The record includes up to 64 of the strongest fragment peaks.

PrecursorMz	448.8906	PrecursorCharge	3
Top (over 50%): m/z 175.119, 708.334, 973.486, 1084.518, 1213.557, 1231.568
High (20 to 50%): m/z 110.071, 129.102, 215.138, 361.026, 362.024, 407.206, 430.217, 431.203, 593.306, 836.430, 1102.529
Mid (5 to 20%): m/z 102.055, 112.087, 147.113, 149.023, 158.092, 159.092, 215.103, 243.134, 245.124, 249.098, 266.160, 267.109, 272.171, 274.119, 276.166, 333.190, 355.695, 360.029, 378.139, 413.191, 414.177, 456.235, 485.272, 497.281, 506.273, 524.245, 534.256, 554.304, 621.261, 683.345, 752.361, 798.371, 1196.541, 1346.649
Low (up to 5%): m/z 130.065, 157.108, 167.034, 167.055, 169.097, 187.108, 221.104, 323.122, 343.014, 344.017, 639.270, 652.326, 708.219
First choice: LEEHKDSVMTR (confidence 99%)
PTMs: none | Molecular formula: C55H93N17O20S | Calculated monoisotopic mass: 1343.6503 Da | Explained intensity: 65% | Backbone bonds with an ion: 10 of 10 | Residues the ladder does not order: none
Peaks accounted for: 102.055 imm(E), 110.071 imm(H), 112.087 imm(R-NH3), 157.108 y1-H2O, 158.092 y1-NH3, 169.097 int(SV-H2O), 175.119 y1, 187.108 int(SV), 215.138 a2, 243.134 b2, 249.098 int(EH-H2O), 266.160 int(HK), 267.109 int(EH), 276.166 y2, 407.206 y3, 506.273 y4, 524.245 int(EEHK), 593.306 y5, 708.334 y6, 752.361 b6, 836.430 y7, 973.486 y8, 1084.518 y9-H2O, 1102.529 y9, 1213.557 y10-H2O, 1231.568 y10

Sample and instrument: Proteins were cut into peptides with trypsin. The spectra were recorded on Q Exactive Plus.